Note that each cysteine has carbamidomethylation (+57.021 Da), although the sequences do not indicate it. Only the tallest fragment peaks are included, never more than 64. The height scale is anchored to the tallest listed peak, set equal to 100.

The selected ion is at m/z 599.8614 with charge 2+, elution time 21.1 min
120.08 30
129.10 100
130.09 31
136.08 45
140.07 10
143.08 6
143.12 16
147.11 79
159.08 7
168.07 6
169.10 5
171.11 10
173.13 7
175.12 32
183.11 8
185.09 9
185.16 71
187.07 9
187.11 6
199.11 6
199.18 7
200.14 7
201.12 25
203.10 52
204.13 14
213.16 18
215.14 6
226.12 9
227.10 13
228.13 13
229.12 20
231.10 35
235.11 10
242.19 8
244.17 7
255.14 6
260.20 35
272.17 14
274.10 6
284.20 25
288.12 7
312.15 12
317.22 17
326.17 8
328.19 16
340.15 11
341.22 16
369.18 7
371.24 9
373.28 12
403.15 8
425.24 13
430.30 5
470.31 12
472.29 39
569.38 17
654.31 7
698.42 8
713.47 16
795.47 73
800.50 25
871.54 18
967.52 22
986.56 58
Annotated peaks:
  175.12 y(1) +R
  472.29 y(4) +PSI
  713.47 y(6) +LK
  800.50 y(7) +S
  871.54 y(8) +A
  986.56 y(9) +D
  213.16 b(2) +VI
  328.19 b(3) +D
  185.16 a(2)
  274.10 int. DAS
Match: VIDASLKPSIR
Conf.: 0.99
Close rivals: n/a
Modifications: none; Monoisotopic mass: 1197.7081 Da; Precursor mass error: +0.1 ppm; Share of listed intensity explained: 24%; Bond coverage: 6 of 10; Neutral mass: 1197.708 Da; Residues the ladder does not order: V1-I2, L6-K7, P8-I10

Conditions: Proteins were proteolysed with trypsin. Data were collected with HCD fragmentation on Q Exactive HF.